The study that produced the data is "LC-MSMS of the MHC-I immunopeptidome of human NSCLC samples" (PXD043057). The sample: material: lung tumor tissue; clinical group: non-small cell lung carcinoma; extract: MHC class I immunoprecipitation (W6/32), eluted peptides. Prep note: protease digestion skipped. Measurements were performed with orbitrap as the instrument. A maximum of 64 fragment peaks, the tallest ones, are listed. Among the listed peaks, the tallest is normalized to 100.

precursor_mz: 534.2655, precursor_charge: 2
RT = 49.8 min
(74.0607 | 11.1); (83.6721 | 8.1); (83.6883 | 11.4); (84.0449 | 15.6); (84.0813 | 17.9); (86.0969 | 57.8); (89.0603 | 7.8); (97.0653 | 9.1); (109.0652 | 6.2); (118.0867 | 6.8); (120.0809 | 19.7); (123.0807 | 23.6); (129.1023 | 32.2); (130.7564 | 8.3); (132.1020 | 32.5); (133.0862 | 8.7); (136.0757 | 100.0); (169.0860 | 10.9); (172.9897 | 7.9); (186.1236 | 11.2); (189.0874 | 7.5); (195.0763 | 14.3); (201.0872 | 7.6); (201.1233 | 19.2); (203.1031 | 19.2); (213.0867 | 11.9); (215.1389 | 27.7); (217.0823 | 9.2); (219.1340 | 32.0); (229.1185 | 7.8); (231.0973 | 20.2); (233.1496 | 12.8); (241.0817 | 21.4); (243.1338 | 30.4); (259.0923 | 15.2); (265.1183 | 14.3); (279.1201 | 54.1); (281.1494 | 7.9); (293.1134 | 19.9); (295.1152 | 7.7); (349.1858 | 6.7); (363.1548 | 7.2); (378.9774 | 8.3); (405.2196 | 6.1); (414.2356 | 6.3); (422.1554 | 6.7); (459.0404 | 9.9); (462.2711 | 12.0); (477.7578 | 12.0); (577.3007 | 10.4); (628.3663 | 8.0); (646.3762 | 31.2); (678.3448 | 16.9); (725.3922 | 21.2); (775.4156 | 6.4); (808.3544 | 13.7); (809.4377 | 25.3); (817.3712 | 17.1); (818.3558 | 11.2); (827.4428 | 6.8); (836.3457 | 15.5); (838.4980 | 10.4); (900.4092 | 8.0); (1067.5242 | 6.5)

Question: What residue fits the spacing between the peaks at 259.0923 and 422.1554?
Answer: The observed gap, 163.0631, agrees with the residue mass of tyrosine (Y), 163.0633.

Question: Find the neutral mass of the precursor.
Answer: Computed: 1066.516 Da. Method: (m/z − 1.00728) × 2.

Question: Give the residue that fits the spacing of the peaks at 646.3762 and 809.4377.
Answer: It works out to 163.0615, which fits tyrosine (Y) (residue mass 163.0633).

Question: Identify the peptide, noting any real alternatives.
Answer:
1) EEYGKIDTI (98%)

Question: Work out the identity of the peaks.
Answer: 74.0607 = immonium T, 84.0449 = immonium E-H2O, 84.0813 = immonium K-NH3, 86.0969 = immonium L/I, 132.1020 = y(1), 136.0757 = immonium Y, 215.1389 = y(2)-H2O, 231.0973 = a(2), 233.1496 = y(2), 241.0817 = b(2)-H2O, 259.0923 = b(2), 349.1858 = internal YGK, 405.2196 = y(7)^2, 414.2356 = internal GKID, 422.1554 = b(3), 462.2711 = internal YGKI, 628.3663 = y(6)-H2O, 646.3762 = y(6), 809.4377 = y(7), 817.3712 = b(7)-H2O, 818.3558 = b(7)-NH3, 1067.5242 = prec

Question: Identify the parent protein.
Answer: Heterogeneous nuclear ribonucleoproteins A2/B1 (HNRNPA2B1, P22626), residues 133 to 141.

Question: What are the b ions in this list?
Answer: b2 and b3.